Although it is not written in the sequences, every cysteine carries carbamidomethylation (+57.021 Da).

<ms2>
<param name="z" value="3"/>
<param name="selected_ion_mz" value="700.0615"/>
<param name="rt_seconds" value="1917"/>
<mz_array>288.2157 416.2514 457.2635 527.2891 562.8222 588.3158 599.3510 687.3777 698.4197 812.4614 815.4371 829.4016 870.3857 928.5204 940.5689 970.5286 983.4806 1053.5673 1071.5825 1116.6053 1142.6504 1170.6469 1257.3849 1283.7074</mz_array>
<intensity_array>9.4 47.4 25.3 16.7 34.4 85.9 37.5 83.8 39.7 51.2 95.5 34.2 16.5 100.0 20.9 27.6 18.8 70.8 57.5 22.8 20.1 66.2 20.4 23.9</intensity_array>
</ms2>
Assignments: y(6) (588.3158), y(7) (687.3777), y(8) (815.4371), y(9) (928.5204), b(5) (599.3510), b(6) (698.4197), b(7) (812.4614), b(8)(2+) (457.2635), b(9) (970.5286), b(10) (1071.5825), b(11) (1170.6469), b(10)-H2O (1053.5673), b(10)-H2O(2+) (527.2891), a(11) (1142.6504)
Candidates, best first:
1. REVTIVNTGTVLQVGDGIAR - 0.99
Molecular formula: C89H156N28O30
Calculated mass: 2097.1542 Da
Mass error: +4.0 ppm
Protein match: ATP synthase subunit alpha, chloroplastic (atpA, P56757)
Location: 22-41
Species: Arabidopsis thaliana

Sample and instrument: In terms of species, the sample is from Arabidopsis thaliana. Sample conditions: material: rosette leaf, StrepTactin affinity eluate. Digested with trypsin. Measured on Q Exactive.